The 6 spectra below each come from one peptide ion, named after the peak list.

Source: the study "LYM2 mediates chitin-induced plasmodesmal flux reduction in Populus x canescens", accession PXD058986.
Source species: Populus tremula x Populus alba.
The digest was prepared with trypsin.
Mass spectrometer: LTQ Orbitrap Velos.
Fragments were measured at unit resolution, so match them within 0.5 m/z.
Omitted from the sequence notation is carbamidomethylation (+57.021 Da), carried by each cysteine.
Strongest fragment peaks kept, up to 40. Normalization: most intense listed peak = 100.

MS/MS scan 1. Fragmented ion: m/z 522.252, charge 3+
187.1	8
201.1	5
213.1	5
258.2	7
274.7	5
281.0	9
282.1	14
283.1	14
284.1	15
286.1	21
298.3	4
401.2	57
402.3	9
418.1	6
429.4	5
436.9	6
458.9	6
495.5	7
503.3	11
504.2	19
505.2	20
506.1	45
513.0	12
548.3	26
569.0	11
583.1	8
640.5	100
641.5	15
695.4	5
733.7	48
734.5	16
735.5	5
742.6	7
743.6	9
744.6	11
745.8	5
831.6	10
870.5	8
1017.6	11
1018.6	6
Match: VWDKPDEFFPER
Confidence: firm, 99%
What each peak is:
258.2,a2
274.7,y4++
286.1,b2
401.2,y3 or b3
548.3,y4
640.5,y10++
695.4,y5
733.7,y11++
870.5,b7
1017.6,b8
1018.6,b8 M+1

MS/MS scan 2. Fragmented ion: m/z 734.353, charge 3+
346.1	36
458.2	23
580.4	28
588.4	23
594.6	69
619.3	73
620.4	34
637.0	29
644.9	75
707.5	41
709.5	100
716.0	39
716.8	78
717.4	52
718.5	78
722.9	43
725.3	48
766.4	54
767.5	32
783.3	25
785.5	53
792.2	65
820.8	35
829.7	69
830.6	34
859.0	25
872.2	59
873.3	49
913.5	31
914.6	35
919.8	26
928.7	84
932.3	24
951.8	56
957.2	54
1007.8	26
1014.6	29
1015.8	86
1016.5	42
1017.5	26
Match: GLEEDPRNYLTFFCLGNR
Confidence: firm, 99%
What each peak is:
346.1,y3
594.6,b10++
619.3,y5
620.4,y5 M+1
637.0,y10-H2O++
644.9,b11++
718.5,b12++
766.4,y6
767.5,y6 M+1
783.3,b13-NH3++ or b13-H2O++
792.2,b13++
829.7,y13++
872.2,b14++
913.5,y7
919.8,b15-H2O++ or b15-NH3++
928.7,b15++
951.8,y15++
957.2,b16++
1014.6,y8
1015.8,y16++

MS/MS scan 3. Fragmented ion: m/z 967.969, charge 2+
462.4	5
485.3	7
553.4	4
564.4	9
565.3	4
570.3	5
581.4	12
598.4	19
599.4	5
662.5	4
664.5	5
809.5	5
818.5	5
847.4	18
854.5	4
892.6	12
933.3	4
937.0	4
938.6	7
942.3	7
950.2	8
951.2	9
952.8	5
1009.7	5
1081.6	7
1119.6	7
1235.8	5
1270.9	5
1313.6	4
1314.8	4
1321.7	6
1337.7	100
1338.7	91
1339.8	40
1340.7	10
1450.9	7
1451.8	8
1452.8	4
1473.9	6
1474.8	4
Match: LENQLPCAAEFTVWEK
Confidence: firm, 99%
What each peak is:
462.4,y3
485.3,b4
570.3,a5
581.4,b5-NH3
598.4,b5
599.4,b5 M+1
662.5,y5
809.5,y6
847.4,y14++
938.6,y7
1009.7,y8
1337.7,y11
1338.7,y11 M+1
1450.9,y12
1451.8,y12 M+1
1473.9,b13
1474.8,b13 M+1

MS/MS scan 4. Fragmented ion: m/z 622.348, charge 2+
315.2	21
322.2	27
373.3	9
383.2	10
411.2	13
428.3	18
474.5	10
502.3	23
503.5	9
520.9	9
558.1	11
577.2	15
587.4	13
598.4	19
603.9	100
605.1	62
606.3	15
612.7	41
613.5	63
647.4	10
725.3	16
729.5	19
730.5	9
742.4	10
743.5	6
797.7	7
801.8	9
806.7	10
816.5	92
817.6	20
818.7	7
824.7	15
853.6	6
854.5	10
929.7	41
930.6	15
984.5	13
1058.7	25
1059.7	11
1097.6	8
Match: ANELSNIEILK
Confidence: firm, 99%
What each peak is:
315.2,b3
373.3,y3
411.2,b4-NH3
428.3,b4
502.3,y4
503.5,y4 M+1
598.4,y5-NH3
613.5,prec-H2O++
725.3,b7-NH3
729.5,y6
730.5,y6 M+1
742.4,b7
743.5,b7 M+1
816.5,y7
817.6,y7 M+1
853.6,b8-H2O
929.7,y8
930.6,y8 M+1
984.5,b9
1058.7,y9
1059.7,y9 M+1
1097.6,b10

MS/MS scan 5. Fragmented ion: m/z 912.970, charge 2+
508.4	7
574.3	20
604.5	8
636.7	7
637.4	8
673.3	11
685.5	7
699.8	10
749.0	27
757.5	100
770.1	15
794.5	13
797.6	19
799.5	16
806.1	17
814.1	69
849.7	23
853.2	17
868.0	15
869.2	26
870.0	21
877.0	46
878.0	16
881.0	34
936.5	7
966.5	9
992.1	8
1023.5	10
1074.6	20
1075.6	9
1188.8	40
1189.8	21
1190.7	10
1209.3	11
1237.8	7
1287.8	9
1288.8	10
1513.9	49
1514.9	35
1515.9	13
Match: TPLPEVNSANEVAGGELK
Confidence: good, 90%
What each peak is:
574.3,y6
637.4,b6
673.3,y7
757.5,y15++
814.1,y16++
1023.5,b10
1074.6,y11
1075.6,y11 M+1
1188.8,y12
1189.8,y12 M+1
1287.8,y13
1513.9,y15
1514.9,y15 M+1

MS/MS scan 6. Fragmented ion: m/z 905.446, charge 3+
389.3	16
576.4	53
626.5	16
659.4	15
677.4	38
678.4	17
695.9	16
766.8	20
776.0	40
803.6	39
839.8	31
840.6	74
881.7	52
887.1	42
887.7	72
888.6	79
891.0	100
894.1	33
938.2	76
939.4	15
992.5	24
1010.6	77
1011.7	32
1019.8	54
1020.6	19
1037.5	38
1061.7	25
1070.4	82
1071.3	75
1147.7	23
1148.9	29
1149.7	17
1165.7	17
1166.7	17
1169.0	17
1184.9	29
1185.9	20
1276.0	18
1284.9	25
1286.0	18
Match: [Gln->pyro-Glu]-QIFSEFSGGTKPVDEVGLYTGTGDVK
Confidence: good, 90%
What each peak is:
576.4,y6
659.4,y7-H2O
677.4,y7
678.4,y7 M+1
803.6,b15++
839.8,y16++
840.6,y8
881.7,b17++
938.2,b18++
992.5,y10-H2O
1010.6,y10
1011.7,y10 M+1
1019.8,b19++
1037.5,b10
1070.4,b20++
1147.7,b11-H2O
1165.7,b11
1284.9,b25++